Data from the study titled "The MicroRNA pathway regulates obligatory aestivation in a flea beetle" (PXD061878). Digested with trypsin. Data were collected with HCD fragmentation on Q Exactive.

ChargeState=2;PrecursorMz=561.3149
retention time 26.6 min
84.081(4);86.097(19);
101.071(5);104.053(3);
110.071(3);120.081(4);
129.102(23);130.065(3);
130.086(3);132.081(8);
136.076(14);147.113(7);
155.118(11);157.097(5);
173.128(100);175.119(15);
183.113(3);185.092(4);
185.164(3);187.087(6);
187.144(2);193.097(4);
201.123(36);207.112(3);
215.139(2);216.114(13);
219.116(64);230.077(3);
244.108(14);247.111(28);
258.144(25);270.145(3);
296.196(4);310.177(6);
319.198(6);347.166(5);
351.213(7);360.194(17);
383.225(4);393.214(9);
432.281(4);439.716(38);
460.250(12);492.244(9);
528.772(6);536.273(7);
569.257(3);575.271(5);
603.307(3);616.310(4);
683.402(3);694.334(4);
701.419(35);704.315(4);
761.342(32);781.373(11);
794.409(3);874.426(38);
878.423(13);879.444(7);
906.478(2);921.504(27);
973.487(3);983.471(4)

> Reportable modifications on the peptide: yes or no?
The answer is no.

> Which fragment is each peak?
mz,ion
147.113,y1
319.198,y3
432.281,y4
701.419,y7
351.213,y7 2+
921.504,y9
201.123,b2
258.144,b3
129.102,y1-H2O
130.086,y1-NH3
683.402,y7-H2O
183.113,b2-H2O
173.128,a2
270.145,int PTA
383.225,int PTAI
84.081,immonium K-NH3
86.097,immonium L/I
136.076,immonium Y

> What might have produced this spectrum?
TVGYPTAIATK
Estimated confidence: very high
Alternatives: none close

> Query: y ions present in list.
y1, y3, y4, y7 and y9.

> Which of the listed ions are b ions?
b2 and b3.